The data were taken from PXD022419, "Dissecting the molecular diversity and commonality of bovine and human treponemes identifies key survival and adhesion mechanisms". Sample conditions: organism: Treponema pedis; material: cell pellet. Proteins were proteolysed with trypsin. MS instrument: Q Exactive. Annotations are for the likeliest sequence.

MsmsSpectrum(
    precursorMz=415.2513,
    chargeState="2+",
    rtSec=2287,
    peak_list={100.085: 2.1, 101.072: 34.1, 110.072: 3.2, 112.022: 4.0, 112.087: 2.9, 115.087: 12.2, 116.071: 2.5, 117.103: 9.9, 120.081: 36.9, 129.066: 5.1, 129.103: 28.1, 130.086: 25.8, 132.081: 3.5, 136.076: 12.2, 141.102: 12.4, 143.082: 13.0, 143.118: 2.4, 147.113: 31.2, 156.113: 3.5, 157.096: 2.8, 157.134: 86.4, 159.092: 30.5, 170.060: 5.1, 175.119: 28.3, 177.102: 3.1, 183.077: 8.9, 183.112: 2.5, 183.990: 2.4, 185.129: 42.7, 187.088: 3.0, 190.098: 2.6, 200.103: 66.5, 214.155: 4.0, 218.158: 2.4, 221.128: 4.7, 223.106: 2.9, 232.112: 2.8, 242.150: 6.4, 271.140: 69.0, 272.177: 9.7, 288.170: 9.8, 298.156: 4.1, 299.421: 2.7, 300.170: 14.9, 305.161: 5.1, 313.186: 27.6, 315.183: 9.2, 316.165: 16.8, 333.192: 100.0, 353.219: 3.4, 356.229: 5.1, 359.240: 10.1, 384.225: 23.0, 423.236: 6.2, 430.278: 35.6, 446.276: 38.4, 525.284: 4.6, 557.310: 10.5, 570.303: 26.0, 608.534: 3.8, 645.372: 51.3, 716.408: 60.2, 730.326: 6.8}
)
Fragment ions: y1 +K (147.113), y2 +W (333.192), y3 +L (446.276), y5 +AQ (645.372), y6 +A (716.408), b2 +LA (185.129), b4 +AQ (384.225), y1-H2O (129.103), y1-NH3 (130.086), y2-H2O (315.183), y2-NH3 (316.165), y4-NH3 (557.310), a2 (157.134), a4 (356.229), AA-CO internal (115.087), AA internal (143.082), AQ internal (200.103), QL-CO internal (214.155), QL internal (242.150), AAQ internal (271.140), LW-CO internal (272.177), LW internal (300.170), AQL internal (313.186), Imm-Q (101.072), Imm-W (159.092)
Suggested sequence: LAAQLWK
Estimated confidence: strong
Modified residues: none | Elemental formula: C40H64N10O9 | Explained intensity: 74% | Bonds covered: 5 of 6 | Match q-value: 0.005 | Precursor neutral mass: 828.488 Da